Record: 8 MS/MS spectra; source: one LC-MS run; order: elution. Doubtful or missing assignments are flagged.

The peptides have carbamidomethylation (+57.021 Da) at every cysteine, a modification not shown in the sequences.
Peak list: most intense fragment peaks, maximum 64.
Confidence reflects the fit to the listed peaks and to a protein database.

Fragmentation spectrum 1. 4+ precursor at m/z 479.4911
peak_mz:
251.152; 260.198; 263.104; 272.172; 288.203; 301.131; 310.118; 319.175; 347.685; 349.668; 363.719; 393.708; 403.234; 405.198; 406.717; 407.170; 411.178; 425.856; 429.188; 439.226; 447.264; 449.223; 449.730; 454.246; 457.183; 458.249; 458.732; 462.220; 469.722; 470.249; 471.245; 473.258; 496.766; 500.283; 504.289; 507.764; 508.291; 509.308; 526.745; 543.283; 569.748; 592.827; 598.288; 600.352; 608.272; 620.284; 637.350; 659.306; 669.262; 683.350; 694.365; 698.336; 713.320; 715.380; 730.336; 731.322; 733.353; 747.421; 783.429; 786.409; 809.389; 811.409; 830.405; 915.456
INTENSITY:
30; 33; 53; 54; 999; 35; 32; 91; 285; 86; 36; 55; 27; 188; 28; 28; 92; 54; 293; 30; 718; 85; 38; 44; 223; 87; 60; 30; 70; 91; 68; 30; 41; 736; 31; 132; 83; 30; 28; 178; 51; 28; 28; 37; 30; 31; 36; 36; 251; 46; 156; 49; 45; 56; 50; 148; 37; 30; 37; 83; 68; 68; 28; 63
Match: no confident match
Seems to contain ions of: FDGHPDLR, 2+, precursor 478.73. Ions: b2 263.104, y2 288.203, b4 457.183, y4 500.283, b6 669.262, y6 694.365, y7 809.389

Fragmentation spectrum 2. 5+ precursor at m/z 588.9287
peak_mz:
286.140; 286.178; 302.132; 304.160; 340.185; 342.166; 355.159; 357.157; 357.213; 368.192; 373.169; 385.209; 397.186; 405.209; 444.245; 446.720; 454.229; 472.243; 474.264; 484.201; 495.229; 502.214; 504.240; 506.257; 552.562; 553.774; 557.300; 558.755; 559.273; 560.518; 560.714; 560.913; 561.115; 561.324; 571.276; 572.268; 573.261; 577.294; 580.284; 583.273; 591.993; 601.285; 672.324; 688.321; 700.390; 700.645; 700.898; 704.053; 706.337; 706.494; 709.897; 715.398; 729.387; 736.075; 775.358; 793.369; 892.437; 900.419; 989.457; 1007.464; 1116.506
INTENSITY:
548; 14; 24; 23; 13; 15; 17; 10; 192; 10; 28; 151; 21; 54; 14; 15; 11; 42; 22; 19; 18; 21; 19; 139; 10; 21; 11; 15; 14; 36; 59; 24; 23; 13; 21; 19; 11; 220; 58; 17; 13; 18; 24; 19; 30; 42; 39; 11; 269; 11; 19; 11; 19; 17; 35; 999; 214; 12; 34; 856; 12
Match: unassigned
Seems to contain ions of: AVDVSEATTER, 2+, precursor 589.29. Ions: b3 286.140, y2 304.160, b4 385.209, y3 405.209, b5 472.243, y4 506.257, y5 577.294, b6 601.285, b7 672.324, y6 706.337, y7 793.369, y8 892.437, y9 1007.464

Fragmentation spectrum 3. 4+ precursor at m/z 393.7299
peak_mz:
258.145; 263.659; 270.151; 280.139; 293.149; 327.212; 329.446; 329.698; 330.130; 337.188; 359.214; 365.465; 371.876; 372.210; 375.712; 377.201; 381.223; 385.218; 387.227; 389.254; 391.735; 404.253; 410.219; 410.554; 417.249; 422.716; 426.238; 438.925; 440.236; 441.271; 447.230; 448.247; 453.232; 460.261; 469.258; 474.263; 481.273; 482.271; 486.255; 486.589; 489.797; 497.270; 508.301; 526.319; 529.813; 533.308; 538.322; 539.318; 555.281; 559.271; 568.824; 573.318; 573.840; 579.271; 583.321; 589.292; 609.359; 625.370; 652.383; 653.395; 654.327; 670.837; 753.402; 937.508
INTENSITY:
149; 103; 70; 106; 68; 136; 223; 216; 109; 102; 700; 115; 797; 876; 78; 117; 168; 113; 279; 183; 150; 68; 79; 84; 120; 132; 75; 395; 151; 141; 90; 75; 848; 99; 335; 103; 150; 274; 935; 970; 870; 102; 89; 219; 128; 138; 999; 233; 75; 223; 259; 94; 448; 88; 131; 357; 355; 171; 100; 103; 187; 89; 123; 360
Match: no confident match

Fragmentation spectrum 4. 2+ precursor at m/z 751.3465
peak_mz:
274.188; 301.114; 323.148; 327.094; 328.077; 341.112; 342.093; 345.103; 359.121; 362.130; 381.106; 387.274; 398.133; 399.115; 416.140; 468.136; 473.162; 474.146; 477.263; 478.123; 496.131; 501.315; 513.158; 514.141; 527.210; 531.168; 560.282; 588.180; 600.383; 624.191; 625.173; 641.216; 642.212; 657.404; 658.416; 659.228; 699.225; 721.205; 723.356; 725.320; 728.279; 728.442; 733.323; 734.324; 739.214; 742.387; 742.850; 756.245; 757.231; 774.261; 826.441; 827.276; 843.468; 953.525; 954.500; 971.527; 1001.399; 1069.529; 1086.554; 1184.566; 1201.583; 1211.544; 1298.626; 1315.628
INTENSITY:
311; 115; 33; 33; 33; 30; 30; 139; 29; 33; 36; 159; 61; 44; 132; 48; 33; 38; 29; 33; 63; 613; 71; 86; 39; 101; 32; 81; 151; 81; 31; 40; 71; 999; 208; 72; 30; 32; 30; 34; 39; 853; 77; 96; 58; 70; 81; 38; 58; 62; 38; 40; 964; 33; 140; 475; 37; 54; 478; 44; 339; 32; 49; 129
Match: no peptide assigned

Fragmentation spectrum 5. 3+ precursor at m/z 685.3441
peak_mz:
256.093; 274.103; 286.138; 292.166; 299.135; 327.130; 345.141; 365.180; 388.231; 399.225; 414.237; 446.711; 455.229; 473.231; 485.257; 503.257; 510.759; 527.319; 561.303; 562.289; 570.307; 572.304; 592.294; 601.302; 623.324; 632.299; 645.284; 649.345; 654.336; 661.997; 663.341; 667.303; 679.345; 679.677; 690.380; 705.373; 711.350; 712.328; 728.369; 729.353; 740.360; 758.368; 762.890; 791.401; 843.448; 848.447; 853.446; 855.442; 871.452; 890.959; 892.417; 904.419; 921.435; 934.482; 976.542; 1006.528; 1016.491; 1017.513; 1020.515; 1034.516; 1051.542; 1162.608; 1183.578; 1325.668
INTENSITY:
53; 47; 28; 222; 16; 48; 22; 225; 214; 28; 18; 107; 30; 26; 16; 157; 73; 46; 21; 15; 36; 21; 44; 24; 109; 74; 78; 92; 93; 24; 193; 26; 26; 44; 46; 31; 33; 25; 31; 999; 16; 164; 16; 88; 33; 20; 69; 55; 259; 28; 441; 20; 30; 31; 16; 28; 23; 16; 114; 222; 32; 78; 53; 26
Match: unknown
Seems to contain ions of: ADSAKGDIIYKYPENNVR, 3+, precursor 685.02. Ions: b3 274.103, b4 345.141, y3 388.231, b7 645.284, y6 728.369, b8 758.368, b9 871.452, b10 1034.516, b11 1162.608, b12 1325.668

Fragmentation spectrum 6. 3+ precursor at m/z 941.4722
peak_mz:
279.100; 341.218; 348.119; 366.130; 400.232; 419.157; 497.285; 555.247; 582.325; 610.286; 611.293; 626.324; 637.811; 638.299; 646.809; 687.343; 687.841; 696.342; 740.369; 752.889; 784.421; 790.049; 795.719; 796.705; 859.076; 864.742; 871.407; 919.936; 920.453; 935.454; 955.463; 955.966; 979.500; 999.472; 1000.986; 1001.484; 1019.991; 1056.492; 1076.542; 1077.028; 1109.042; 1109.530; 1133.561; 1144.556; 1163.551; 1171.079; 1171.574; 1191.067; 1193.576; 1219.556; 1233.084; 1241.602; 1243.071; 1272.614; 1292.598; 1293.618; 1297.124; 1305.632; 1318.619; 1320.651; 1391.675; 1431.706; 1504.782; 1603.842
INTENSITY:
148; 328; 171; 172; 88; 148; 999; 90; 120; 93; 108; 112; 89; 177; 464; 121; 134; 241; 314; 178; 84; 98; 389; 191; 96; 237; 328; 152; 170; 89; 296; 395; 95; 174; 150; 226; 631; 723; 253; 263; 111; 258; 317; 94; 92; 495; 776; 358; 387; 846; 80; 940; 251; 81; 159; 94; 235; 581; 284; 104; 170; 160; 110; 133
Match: EAQAMARVSHPNVIPIFDVDVWGDR (30%)
What each peak is:
- 611.293: y10(2+)
- 637.811: b12-H2O(2+)
- 638.299: b12-NH3(2+)
- 646.809: b12(2+)
- 687.343: b13-H2O(2+)
- 687.841: b13-NH3(2+)
- 696.342: b13(2+)
- 752.889: b14(2+)
- 935.454: precursor-H2O(3+)
- 1292.598: b12
- 1318.619: y11
- 1391.675: b13
- 1431.706: y12
- 1504.782: b14

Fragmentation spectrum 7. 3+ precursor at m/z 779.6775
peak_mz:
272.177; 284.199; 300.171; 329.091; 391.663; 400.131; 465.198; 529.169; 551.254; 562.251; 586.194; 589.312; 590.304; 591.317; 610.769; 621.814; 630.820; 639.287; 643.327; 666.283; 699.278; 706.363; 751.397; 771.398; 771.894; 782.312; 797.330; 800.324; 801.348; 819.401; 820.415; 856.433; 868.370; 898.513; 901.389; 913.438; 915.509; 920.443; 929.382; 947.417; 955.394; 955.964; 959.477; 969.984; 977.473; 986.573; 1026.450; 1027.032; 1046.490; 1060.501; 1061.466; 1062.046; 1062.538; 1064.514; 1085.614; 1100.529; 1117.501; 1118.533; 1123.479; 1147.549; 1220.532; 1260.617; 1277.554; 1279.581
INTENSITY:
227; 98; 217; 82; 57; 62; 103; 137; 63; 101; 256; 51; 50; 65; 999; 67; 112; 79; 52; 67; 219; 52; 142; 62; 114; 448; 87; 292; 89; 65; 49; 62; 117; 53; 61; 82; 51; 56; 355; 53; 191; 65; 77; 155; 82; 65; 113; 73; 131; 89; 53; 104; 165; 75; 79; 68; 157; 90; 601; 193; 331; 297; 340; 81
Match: unknown

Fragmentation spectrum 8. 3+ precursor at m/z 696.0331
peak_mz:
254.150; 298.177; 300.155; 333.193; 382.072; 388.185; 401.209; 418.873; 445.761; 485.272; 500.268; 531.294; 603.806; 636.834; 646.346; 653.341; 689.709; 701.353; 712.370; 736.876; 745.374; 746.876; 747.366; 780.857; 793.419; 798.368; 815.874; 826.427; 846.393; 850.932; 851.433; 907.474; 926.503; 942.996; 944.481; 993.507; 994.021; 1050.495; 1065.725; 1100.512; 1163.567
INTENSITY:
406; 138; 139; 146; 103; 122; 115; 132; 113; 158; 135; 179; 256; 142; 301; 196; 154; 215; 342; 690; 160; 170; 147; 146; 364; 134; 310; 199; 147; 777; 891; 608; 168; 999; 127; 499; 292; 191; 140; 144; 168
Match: no peptide assigned

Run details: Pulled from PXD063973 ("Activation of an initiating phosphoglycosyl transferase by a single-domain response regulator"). organism=Myxococcus xanthus DK 1622. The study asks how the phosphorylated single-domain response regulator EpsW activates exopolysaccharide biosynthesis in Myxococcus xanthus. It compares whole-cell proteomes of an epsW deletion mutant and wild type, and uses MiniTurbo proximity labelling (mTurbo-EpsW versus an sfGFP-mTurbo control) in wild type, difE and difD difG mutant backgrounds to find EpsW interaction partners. Recorded for this sample: strain: DK1622 background; material: cells. Protein digestion was performed with trypsin. Setup: Orbitrap Exploris 480, HCD.